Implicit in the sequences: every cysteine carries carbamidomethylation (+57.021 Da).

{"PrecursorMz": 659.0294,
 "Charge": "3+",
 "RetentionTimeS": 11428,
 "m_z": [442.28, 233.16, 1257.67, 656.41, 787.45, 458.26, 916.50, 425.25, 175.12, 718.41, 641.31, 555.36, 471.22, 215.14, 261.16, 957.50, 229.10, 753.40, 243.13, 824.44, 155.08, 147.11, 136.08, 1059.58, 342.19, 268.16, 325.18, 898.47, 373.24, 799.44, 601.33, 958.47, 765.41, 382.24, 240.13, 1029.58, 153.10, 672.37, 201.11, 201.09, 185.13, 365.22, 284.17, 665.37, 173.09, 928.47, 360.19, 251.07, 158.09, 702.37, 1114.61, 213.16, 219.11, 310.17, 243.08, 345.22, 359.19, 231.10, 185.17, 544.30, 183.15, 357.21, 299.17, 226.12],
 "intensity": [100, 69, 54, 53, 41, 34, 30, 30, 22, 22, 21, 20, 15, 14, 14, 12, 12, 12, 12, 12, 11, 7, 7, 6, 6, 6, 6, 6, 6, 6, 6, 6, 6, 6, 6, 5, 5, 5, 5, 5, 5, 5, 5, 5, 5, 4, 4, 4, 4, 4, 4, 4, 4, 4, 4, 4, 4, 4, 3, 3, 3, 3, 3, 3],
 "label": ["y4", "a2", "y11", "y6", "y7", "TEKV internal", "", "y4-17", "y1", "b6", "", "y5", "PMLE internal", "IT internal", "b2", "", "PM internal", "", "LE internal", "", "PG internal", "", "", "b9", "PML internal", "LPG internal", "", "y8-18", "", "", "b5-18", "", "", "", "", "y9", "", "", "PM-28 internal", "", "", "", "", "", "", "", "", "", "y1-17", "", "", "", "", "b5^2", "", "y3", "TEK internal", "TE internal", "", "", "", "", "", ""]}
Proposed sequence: FITEKVPMLEMTLPGLR 0.99
Elemental formula: C90H151N21O24S2
Precursor error: -0.9 ppm
Share of listed intensity explained: 71%
Cleavages seen: 11 of 16
Source protein: Sulfotransferase 1B1 (SULT1B1, O43704)
Protein's organism: Homo sapiens
Stretches of unproven order: F1-I2, T3-K5, P7-M8, G15-L16

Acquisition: The sample is from Homo sapiens. Conditions of this sample: material: colon mucosa biopsy (sigmoid); clinical group: ulcerative colitis (non-inflamed tissue); method: nanoLC C18, Q Exactive Plus, positive DDA, label-free. Peptides were fragmented with HCD.